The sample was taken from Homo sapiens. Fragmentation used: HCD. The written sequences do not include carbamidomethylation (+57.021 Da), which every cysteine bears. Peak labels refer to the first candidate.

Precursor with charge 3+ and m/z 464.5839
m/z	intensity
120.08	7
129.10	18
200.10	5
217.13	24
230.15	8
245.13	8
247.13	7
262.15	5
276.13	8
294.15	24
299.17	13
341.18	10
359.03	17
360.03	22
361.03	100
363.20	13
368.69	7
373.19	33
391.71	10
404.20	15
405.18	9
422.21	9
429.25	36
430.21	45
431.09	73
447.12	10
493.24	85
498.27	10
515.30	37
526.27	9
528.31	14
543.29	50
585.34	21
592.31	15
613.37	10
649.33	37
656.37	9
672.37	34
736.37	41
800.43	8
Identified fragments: 294.15 y2, 422.21 y3, 493.24 y4, 247.13 y4 2+, 592.31 y5, 649.33 y6, 736.37 y7, 368.69 y7 2+, 245.13 b2, 373.19 b3, 430.21 b4, 543.29 b5, 656.37 b6, 800.43 b8, 129.10 y1-H2O, 230.15 y2-CH4SO, 404.20 y3-H2O, 405.18 y3-NH3, 429.25 y4-CH4SO, 528.31 y5-CH4SO, 585.34 y6-CH4SO, 672.37 y7-CH4SO, 526.27 b5-NH3, 217.13 a2, 515.30 a5, 200.10 int. AQ, 276.13 int. FQ, 299.17 int. QGL, 120.08 imm(F)
Interpretation: PFQGLLSGVAQM(ox)K [high]
Calculated mass: 1390.7279 Da; Error: +1.4 ppm; Bond coverage: 10 of 12; From protein: EKC/KEOPS complex subunit GON7 (GON7, Q9BXV9); Residues: 29-41; Observed mass: 1390.730 Da; Order taken from the database: P1-F2, M12-K13